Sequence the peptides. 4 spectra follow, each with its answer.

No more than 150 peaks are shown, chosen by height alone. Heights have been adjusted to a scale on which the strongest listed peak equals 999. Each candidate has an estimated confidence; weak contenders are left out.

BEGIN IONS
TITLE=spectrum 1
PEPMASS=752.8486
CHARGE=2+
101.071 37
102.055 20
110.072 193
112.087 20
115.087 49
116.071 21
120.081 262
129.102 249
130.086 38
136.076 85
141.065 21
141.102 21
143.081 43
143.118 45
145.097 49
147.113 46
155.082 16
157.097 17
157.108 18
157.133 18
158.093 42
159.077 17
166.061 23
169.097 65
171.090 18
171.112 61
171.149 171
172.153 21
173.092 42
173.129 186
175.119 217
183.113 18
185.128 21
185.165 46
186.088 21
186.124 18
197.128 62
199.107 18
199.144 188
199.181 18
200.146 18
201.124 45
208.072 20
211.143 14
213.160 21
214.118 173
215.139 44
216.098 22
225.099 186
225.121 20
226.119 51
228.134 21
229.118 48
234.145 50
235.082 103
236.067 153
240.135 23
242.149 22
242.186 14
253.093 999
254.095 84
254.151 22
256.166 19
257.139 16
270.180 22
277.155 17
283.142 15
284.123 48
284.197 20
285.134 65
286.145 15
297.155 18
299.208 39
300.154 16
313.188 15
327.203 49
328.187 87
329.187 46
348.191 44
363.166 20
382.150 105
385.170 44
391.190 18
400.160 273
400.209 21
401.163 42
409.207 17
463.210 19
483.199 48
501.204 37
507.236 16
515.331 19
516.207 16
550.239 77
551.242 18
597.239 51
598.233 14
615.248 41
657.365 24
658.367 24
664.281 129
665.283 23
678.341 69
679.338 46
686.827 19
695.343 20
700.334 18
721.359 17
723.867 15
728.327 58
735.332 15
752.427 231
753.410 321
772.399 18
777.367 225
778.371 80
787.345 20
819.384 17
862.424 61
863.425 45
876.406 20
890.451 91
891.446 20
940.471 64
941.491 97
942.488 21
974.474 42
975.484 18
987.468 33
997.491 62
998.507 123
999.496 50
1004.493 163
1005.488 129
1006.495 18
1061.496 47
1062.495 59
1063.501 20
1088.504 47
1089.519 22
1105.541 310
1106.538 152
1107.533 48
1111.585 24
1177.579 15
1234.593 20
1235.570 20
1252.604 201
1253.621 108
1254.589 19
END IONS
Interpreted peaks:
- y1, 175.119
- y4, 463.210
- y5, 550.239
- y6, 664.281
- y7, 777.367
- y8, 890.451
- y9, 1004.493
- y10, 1105.541
- y11, 1252.604
- y12++, 695.343
- b2, 253.093
- b3, 400.160
- b4, 501.204
- b5, 615.248
- b6, 728.327
- y1-H2O, 157.108
- y1-NH3, 158.093
- y9-NH3, 987.468
- y10-NH3, 1088.504
- y11-H2O, 1234.593
- y11-NH3, 1235.570
- y12-NH3++, 686.827
- b2-H2O, 235.082
- b3-H2O, 382.150
- b4-H2O, 483.199
- b5-H2O, 597.239
- b5-NH3, 598.233
- a2, 225.099
- internal TN, 216.098
- internal NI, 228.134
- internal HF-CO, 257.139
- internal HF, 285.134
- internal FTN, 363.166
- imm. H, 110.072
- imm. R-NH3, 112.087
- imm. F, 120.081
- b2 isotope, 254.095
- b3 isotope, 401.163
- y5 isotope, 551.242
- y6 isotope, 665.283
- y7 isotope, 778.371
- y9 isotope, 1005.488
- y9 2nd isotope, 1006.495
- y10 isotope, 1106.538
- y10 2nd isotope, 1107.533
First choice: DHFTNILNSC[+57.0215]AGR
Estimated confidence: 99%
Mods: carbamidomethylation on C10
Error: -4.1 ppm
Protein's organism: Neurospora crassa
Order taken from the database: C10-G12

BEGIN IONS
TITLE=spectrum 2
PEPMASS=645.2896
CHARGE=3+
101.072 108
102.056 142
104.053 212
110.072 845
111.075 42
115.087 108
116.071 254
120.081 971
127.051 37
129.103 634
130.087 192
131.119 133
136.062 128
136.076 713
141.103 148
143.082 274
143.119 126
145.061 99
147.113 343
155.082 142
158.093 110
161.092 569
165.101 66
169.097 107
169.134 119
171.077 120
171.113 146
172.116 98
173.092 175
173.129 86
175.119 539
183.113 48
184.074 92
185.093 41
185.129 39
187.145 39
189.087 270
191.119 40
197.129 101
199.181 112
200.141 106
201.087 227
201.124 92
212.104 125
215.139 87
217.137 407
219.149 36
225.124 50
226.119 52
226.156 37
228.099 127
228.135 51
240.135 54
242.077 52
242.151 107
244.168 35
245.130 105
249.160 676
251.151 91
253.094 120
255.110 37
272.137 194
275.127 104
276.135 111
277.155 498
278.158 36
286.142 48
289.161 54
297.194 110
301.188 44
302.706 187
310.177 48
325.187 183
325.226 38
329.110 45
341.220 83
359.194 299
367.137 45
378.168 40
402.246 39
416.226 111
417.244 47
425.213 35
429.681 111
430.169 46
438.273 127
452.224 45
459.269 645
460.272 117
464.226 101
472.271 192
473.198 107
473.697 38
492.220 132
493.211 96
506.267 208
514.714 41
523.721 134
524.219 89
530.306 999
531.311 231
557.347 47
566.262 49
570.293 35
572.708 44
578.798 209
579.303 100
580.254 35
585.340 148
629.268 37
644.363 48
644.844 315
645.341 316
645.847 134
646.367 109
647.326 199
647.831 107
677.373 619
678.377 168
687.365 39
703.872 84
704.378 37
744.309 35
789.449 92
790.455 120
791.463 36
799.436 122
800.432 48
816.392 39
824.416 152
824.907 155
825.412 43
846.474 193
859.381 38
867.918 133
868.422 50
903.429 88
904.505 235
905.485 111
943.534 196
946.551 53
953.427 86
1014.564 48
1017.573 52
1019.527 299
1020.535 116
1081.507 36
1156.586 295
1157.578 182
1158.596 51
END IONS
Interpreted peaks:
- y1, 175.119
- y2, 289.161
- y3, 402.246
- y4, 459.269
- y5, 530.306
- y6, 677.373
- y7, 790.455
- y8, 904.505
- y9, 1019.527
- y10, 1156.586
- y10++, 578.798
- y11++, 647.326
- y12++, 703.872
- b2, 189.087
- b10++, 572.708
- y1-NH3, 158.093
- y2-NH3, 272.137
- y16-H3PO4++, 867.918
- b2-H2O, 171.077
- b3-H2O, 228.099
- b10-H3PO4++, 523.721
- b11-H3PO4++, 580.254
- a2, 161.092
- internal SG-H2O, 127.051
- internal GI-CO, 143.119
- internal SG, 145.061
- internal GI, 171.113
- internal NL-CO, 200.141
- internal NL, 228.135
- internal AGI, 242.151
- internal IH, 251.151
- internal HD, 253.094
- internal HH, 275.127
- internal FAG, 276.135
- internal HDN, 367.137
- imm. H, 110.072
- imm. F, 120.081
- imm. H isotope, 111.075
- y4 isotope, 460.272
- b10-H3PO4++ isotope, 524.219
- y5 isotope, 531.311
- y10++ isotope, 579.303
- y11++ isotope, 647.831
- y6 isotope, 678.377
- y12++ isotope, 704.378
- y7 isotope, 791.463
- y16-H3PO4++ isotope, 868.422
- y9 isotope, 1020.535
First choice: TSGS[+79.9663]DIHHDNLFAGINR
Estimated confidence: 90%
Also possible: TS[+79.9663]GSDIHHDNLFAGINR - 10%
Mods: phosphorylation on S4
Error: -0.5 ppm
Protein's organism: Neurospora crassa
Order taken from the database: T1-S2, G3-D5

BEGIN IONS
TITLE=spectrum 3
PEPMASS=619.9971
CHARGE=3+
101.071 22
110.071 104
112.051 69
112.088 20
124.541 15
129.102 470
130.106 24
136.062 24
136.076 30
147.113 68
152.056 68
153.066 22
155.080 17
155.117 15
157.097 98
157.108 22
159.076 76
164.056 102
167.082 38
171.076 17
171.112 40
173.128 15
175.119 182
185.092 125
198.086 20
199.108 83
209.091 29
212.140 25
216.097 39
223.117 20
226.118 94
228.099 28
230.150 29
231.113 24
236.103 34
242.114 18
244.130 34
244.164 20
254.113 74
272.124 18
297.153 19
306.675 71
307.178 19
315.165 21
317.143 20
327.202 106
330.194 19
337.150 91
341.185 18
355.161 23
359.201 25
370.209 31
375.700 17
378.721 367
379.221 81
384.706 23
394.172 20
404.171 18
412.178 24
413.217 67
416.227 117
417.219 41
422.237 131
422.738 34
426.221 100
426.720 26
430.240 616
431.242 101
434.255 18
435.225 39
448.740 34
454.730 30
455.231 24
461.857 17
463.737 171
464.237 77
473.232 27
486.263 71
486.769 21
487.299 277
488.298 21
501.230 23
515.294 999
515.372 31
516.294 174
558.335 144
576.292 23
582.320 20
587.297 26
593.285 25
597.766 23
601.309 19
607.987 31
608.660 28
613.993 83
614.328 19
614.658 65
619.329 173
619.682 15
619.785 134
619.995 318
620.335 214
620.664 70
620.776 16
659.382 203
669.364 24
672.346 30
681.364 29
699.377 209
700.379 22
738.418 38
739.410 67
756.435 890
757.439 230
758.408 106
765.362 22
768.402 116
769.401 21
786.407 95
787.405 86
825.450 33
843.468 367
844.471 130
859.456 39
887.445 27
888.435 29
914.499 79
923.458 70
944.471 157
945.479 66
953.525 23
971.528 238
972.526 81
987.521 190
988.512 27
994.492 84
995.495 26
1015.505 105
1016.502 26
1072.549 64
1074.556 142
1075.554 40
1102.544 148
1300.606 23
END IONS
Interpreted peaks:
- y1, 175.119
- y4, 430.240
- y5, 558.335
- y6, 659.382
- y6++, 330.194
- y7, 756.435
- y7++, 378.721
- y8, 843.468
- y8++, 422.237
- y9, 914.499
- y10, 971.528
- y10++, 486.263
- y14++, 672.346
- b4, 416.227
- b5, 515.294
- b6++, 306.675
- b7, 699.377
- b8, 786.407
- b9, 887.445
- b10, 944.471
- b11, 1015.505
- b12, 1102.544
- y1-H2O, 157.108
- y4-NH3, 413.217
- y7-H2O, 738.418
- y7-NH3, 739.410
- y7-NH3++, 370.209
- y8-H2O, 825.450
- y10-H2O, 953.525
- b7-H2O, 681.364
- b7-H2O++, 341.185
- b8-H2O, 768.402
- b8-H2O++, 384.706
- b9-H2O++, 435.225
- b10-H2O++, 463.737
- a5, 487.299
- a9, 859.456
- a11, 987.521
- a12, 1074.556
- p-H2O+++, 613.993
- p+++, 619.995
- internal PS-CO, 157.097
- internal SA, 159.076
- internal PS-H2O, 167.082
- internal AV, 171.112
- internal PS, 185.092
- internal GAS-H2O, 198.086
- internal PT, 199.108
- internal TK-H2O, 212.140
- internal GAS, 216.097
- internal TK, 230.150
- internal PSS-H2O, 254.113
- internal PSS, 272.124
- internal STGA, 317.143
- internal PTK, 327.202
- internal PSSTGA, 501.230
- internal PTKPSA, 582.320
- imm. R-NH3, 112.088
- b6++ isotope, 307.178
- y7++ isotope, 379.221
- y8++ isotope, 422.738
- y4 isotope, 431.242
- b10-H2O++ isotope, 464.237
- y10++ isotope, 486.769
- a5 isotope, 488.298
- b5 isotope, 516.294
- p-H2O+++ isotope, 614.328
- p+++ isotope, 620.335
- p+++ 2nd isotope, 620.664
- b7 isotope, 700.379
- y7 isotope, 757.439
- b8-H2O isotope, 769.401
- b8 isotope, 787.405
- y8 isotope, 844.471
- b10 isotope, 945.479
- y10 isotope, 972.526
- b11 isotope, 1016.502
- a12 isotope, 1075.554
First choice: RTSAVPSSTGASPTKPSAR
Estimated confidence: 99%
Mods: none
Error: -0.5 ppm
Protein's organism: Neurospora crassa
Order taken from the database: R1-A4, P16-A18

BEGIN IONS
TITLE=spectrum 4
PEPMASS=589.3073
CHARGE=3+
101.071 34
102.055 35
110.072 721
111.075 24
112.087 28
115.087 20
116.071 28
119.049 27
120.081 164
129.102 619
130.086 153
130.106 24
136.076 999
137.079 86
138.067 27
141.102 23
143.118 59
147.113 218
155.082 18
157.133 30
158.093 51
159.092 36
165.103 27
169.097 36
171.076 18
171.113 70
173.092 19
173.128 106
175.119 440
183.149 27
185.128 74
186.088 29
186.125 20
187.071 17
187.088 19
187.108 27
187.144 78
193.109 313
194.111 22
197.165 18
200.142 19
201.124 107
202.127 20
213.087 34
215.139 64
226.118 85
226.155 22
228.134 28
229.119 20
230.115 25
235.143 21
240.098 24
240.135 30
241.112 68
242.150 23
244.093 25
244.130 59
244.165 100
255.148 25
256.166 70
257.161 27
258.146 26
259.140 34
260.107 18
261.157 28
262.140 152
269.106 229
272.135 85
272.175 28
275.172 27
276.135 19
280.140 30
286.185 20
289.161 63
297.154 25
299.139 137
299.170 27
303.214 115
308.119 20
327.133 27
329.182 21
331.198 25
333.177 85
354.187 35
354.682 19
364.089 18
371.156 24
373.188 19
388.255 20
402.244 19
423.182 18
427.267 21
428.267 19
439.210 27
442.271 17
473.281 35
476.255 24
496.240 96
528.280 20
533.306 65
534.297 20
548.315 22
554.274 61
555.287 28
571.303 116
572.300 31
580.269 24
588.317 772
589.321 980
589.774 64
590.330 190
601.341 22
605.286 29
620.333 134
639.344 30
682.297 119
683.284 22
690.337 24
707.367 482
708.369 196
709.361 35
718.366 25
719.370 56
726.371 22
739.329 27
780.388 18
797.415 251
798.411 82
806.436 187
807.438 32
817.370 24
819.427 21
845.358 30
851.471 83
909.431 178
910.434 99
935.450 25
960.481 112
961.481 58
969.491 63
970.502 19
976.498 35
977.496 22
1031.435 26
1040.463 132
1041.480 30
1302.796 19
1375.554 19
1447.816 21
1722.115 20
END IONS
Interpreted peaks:
- y1, 175.119
- y2, 303.214
- y4, 533.306
- y5, 620.333
- y6, 707.367
- y6++, 354.187
- y7, 806.436
- y8, 969.491
- b2, 186.125
- b4, 427.267
- b6, 639.344
- b7, 726.371
- b8, 797.415
- b9, 960.481
- y1-NH3, 158.093
- y4-H2O++, 258.146
- y6-NH3, 690.337
- y10-H2O++, 555.287
- b2-NH3, 169.097
- b3-NH3, 297.154
- b7-H2O++, 354.682
- b8-NH3, 780.388
- a3, 286.185
- internal GQL, 299.170
- internal PDSA, 371.156
- imm. Q, 101.071
- imm. E, 102.055
- imm. R-NH3, 112.087
- imm. Y, 136.076
- imm. Y isotope, 137.079
- y6 isotope, 708.369
- b8 isotope, 798.411
- y7 isotope, 807.438
- b9 isotope, 961.481
- y8 isotope, 970.502
First choice: KGQLPDSAYVSSTEKR
Estimated confidence: 98%
Mods: none
Error: -0.3 ppm
Protein's organism: Neurospora crassa
Order taken from the database: K1-G2, Q3-L4, P5-D6, T13-E14

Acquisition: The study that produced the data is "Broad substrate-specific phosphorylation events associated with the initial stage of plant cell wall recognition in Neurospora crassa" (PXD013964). The sample material stems from Neurospora crassa. Enzyme used for proteolysis: trypsin. Tandem mass spectra were obtained on Q Exactive.